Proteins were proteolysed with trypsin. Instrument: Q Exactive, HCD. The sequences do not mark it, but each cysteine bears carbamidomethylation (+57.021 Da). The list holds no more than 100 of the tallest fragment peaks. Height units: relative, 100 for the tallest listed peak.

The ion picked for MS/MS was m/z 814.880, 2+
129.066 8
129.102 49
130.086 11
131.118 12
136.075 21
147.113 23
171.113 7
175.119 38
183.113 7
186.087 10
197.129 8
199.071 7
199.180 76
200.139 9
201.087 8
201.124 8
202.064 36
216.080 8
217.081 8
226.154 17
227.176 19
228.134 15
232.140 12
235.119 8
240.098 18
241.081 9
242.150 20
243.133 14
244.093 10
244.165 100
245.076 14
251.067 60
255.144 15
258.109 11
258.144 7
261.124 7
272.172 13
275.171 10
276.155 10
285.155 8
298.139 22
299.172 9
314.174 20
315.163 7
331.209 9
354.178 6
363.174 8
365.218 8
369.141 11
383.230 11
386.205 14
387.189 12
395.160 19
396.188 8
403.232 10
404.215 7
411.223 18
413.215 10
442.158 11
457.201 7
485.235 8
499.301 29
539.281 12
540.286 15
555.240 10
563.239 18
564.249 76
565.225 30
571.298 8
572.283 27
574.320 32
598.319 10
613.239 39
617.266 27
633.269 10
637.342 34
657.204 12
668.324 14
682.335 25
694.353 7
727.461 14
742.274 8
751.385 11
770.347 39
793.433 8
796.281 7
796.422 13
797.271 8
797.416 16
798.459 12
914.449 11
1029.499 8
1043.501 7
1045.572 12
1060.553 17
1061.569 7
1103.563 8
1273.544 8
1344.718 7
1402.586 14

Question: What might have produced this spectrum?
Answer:
1. LIEDDEYNPHQGAK, very strong

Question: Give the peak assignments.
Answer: y1-H2O = 129.10, y1-NH3 = 130.09, immonium Y = 136.08, y1 = 147.11, a2 = 199.18, y2-H2O = 200.14, y2-NH3 = 201.12, b2 = 227.18, y3-NH3 = 258.14, y3 = 275.17, y4-NH3 = 386.21, y4 = 403.23, y5 = 540.29, y6 = 637.34, y7 = 751.39, y8 = 914.45, y11 = 1273.54, y12 = 1402.59

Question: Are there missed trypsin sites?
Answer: No missed sites.

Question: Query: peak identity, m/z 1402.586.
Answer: It is y12 at m/z 1402.586: the last 12 residues (EDDEYNPHQGAK), charge 1+.